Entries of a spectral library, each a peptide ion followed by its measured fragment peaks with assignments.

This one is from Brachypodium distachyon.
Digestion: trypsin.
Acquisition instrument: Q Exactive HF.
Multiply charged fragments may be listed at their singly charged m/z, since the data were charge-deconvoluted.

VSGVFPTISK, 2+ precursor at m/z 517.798
110.072   0.023 | 119.049   0.054 | 120.081   0.098 [F immonium] |
129.066   0.025 | 129.102   0.080 [y1-H2O] | 130.050   0.024 |
130.087   0.015 [y1-NH3] | 136.076   1.000 | 141.103   0.013 |
143.118   0.015 | 147.113   0.025 [y1] | 155.082   0.010 |
159.092   0.012 | 159.113   0.088 [a2] | 169.097   0.016 [b2-H2O] |
171.112   0.016 | 175.119   0.034 | 181.097   0.014 |
182.081   0.020 | 187.108   0.066 [b2] | 196.144   0.039 |
197.128   0.380 | 199.107   0.015 | 199.181   0.017 |
214.992   0.028 | 215.890   0.020 | 216.135   0.019 [a3] |
217.082   0.010 | 221.128   0.010 | 224.140   0.015 |
225.123   0.234 | 226.120   0.064 [b3-H2O] | 234.144   0.020 [y2] |
244.129   0.056 [b3] | 247.107   0.095 | 265.119   0.013 |
293.113   0.059 | 315.203   0.036 | 326.171   0.038 |
347.230   0.021 [y3] | 353.182   0.012 | 354.165   0.085 |
391.196   0.011 [internal SGVF] | 459.260   0.012 [y9-H2O++] | 527.318   0.010 [y5-H2O] |
545.330   0.157 [y5] | 605.341   0.030 | 616.323   0.013 |
674.390   0.016 [y6-H2O] | 692.399   0.120 [y6] | 702.386   0.012 |
766.373   0.016 | 848.488   0.080 [y8] | 922.459   0.011 |
935.525   0.092 [y9]
Confidence: 0.99